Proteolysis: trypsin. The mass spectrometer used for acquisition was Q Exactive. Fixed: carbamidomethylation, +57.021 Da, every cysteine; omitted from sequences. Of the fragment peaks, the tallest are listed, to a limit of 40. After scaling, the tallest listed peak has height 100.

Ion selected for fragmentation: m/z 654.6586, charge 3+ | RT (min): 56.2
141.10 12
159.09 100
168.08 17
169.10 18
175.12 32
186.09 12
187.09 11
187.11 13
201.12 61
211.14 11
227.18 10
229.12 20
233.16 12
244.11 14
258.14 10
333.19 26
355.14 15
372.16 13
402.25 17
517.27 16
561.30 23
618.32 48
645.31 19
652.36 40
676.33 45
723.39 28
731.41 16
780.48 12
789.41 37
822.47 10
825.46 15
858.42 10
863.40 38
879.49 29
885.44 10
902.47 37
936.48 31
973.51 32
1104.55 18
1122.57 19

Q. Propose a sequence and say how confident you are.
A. DLTESVNVMAGNLTDQVR [0.99]

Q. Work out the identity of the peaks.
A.
175.12: y1
201.12: a2
229.12: b2
402.25: y3
517.27: y4
618.32: y5
645.31: b6
731.41: y6
858.42: b8
885.44: y8-NH3
902.47: y8
973.51: y9
1104.55: y10
Likely also present: WGWGVAPPWRP (2+, m/z 654.83): b2 244.11, y5 652.36, y6 723.39, y7 822.47, y8 879.49